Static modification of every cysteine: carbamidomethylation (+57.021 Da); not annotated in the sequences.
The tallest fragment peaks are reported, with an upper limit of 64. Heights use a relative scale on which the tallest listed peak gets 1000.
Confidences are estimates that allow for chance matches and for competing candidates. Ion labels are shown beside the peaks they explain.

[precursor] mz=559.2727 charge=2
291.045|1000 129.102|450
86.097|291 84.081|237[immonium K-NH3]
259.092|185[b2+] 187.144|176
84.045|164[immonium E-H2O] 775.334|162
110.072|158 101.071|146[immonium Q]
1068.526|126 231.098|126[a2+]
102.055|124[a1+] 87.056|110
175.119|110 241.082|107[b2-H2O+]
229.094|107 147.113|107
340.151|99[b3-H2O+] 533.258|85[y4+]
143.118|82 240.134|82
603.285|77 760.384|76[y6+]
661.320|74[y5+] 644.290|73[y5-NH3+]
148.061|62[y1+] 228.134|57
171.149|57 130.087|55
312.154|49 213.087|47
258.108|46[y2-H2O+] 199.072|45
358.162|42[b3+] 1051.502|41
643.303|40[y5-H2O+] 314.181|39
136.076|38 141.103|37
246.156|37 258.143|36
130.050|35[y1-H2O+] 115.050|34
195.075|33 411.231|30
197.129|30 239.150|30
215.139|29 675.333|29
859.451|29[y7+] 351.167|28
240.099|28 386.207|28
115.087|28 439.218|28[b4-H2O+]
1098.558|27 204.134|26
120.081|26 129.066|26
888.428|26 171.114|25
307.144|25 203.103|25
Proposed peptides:
* EEVVQKEQE	high, 99%
Mods: none
Intensity explained: 30%
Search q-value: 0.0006

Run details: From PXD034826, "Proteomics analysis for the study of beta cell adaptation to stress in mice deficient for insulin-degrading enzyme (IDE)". The sample under study is from Mus musculus. The sample: strain: NOD; material: pancreatic islets. The digesting enzyme was trypsin. Instrument for these spectra: timsTOF. Peaks come from MaxQuant's processed lists, in which most multiply charged fragments are given as 1+.